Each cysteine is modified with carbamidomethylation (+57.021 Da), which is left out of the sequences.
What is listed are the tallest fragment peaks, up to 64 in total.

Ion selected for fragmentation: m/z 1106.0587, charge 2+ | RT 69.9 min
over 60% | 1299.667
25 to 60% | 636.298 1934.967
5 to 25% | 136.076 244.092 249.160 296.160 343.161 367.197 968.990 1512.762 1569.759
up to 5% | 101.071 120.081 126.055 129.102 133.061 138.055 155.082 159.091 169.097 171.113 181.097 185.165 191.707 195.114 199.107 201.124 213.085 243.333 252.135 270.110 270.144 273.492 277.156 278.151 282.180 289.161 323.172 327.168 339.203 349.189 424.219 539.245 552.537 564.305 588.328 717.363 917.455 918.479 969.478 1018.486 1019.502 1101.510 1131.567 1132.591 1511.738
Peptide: LYPPTAGPDPALTAEEWLGGR (0.90)
Mods: none; Calculated mass: 2210.1008 Da; Explained intensity: 64%; Cleavages seen: 9 of 20; Taxon: Mus musculus; Neutral mass: 2210.103 Da; Peptide ends: one end was not made by the enzyme; Residues the ladder does not order: L1-Y2, P3-G7, P8-D9, P10-A11, A14-E15, W17-L18, G19-R21
Identified fragments:
1299.667,y12+
1934.967,y19+
136.076,immonium Y
367.197,internal-PPTA
296.160,internal-PPT
249.160,a2+
588.328,y5+
1511.738,y14+
917.455,y8+
252.135,internal-PTA-H2O
717.363,y6+
289.161,y3+
277.156,b2+
1018.486,y9+
1131.567,y10+
195.114,internal-PP
539.245,internal-PTAGPD
155.082,internal-GP
181.097,internal-PT-H2O
199.107,internal-PT
159.091,immonium W
424.219,internal-PPTAG
270.110,internal-GPD
270.144,internal-PTA
282.180,internal-PAL
169.097,internal-PA
213.085,internal-PD
171.113,internal-LG
278.151,internal-PPT-H2O

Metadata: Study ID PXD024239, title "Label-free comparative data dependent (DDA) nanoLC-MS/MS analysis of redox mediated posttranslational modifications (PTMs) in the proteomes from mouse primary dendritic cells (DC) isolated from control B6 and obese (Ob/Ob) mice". This one is from Mus musculus. Splenic dendritic cells (Flt3-L expanded) lysed; reduced (TCEP), alkylated (iodoacetamide), digested with Lys-C, trypsin and Glu-C; C18 desalted. Easy nLC 1000, 120 min gradient, Q Exactive HF positive DDA top15 HCD; technical duplicates. The sample was digested using trypsin. The instrument in this experiment was Q Exactive HF.